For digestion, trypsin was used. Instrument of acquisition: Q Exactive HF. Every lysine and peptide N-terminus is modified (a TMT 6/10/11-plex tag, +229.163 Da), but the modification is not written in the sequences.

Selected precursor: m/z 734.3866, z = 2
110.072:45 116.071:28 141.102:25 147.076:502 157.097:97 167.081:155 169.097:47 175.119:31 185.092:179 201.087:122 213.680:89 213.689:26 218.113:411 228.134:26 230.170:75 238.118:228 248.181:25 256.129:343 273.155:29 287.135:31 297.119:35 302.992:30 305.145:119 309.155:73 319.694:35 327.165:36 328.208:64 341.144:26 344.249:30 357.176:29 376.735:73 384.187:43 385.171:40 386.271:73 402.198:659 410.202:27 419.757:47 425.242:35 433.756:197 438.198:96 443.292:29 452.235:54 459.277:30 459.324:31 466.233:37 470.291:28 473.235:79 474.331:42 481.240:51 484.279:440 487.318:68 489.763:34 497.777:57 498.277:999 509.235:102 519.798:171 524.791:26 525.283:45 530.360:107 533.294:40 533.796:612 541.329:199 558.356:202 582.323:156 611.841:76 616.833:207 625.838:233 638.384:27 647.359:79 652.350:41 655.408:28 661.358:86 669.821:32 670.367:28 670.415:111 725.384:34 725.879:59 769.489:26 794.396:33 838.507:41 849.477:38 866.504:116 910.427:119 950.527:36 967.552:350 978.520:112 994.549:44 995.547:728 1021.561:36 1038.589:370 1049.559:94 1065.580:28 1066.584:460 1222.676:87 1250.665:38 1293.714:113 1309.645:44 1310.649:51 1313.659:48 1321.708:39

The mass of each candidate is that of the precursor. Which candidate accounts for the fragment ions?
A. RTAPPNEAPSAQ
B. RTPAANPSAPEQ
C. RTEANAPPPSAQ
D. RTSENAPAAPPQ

Choice A (RTAPPNEAPSAQ).

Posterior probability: 99%
Peak identities:
  147.076 y1
  218.113 y2
  305.145 y3
  402.198 y4
  473.235 y5
  910.427 y9
  386.271 b1
  487.318 b2
  558.356 b3
  655.408 b4
  866.504 b6
  433.756 b6++
  995.547 b7
  498.277 b7++
  1066.584 b8
  533.796 b8++
  582.323 b9++
  1250.665 b10
  625.838 b10++
  1321.708 b11
  661.358 b11++
  201.087 y2-NH3
  287.135 y3-H2O
  384.187 y4-H2O
  385.171 y4-NH3
  470.291 b2-NH3
  541.329 b3-NH3
  638.384 b4-NH3
  849.477 b6-NH3
  425.242 b6-NH3++
  978.520 b7-NH3
  489.763 b7-NH3++
  1049.559 b8-NH3
  524.791 b8-H2O++
  525.283 b8-NH3++
  616.833 b10-H2O++
  652.350 b11-H2O++
  459.324 a2
  530.360 a3
  838.507 a6
  967.552 a7
  1038.589 a8
  1222.676 a10
  1293.714 a11
  725.384 p-H2O++
  725.879 p-NH3++
  141.102 int(AP-CO)
  157.097 int(PS-CO)
  167.081 int(PS-H2O)
  169.097 int(AP)
  185.092 int(PS)
  238.118 int(APS-H2O)
  256.129 int(APS)
  309.155 int(PPN)
  327.165 int(APSA)
  341.144 int(PNE)
  438.198 int(PPNE)
  509.235 int(PPNEA)
  230.170 tag ion